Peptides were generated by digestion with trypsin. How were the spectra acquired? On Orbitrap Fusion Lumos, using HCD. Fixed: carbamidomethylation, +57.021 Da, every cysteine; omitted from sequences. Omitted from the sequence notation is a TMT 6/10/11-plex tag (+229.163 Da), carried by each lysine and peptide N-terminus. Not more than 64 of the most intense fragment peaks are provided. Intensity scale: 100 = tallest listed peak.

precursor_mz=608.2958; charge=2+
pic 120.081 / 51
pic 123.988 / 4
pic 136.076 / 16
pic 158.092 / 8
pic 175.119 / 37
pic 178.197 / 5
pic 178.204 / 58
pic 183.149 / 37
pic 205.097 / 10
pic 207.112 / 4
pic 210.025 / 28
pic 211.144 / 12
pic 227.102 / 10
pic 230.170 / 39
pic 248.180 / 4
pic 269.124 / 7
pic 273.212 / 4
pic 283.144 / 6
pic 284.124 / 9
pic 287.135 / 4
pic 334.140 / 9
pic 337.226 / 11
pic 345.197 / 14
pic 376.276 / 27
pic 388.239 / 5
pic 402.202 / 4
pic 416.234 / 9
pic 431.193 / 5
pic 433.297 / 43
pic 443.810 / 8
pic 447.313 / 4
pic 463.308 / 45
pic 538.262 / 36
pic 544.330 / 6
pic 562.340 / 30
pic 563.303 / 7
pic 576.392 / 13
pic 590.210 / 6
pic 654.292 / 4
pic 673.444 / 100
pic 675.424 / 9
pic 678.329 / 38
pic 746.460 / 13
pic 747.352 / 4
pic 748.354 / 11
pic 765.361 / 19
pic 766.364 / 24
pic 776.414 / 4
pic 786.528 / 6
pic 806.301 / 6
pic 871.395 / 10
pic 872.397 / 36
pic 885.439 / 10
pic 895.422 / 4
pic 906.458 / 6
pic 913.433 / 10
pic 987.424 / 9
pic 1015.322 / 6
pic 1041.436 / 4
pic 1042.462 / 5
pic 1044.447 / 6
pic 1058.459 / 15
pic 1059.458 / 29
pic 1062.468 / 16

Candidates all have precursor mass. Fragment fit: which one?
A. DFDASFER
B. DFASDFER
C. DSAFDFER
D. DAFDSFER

Answer: D

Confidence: confident
Assigned peaks: 120.08 (Imm-F) | 158.09 (y(1)-NH3) | 175.12 (y(1)) | 230.17 (cleaved tag) | 287.14 (y(2)-NH3) | 334.14 (int AFD) | 345.20 (b(1)) | 388.24 (a(2)) | 416.23 (b(2)) | 538.26 (y(4)) | 563.30 (b(3)) | 678.33 (b(4)) | 747.35 (b(5)-H2O) | 765.36 (b(5)) | 871.40 (y(7))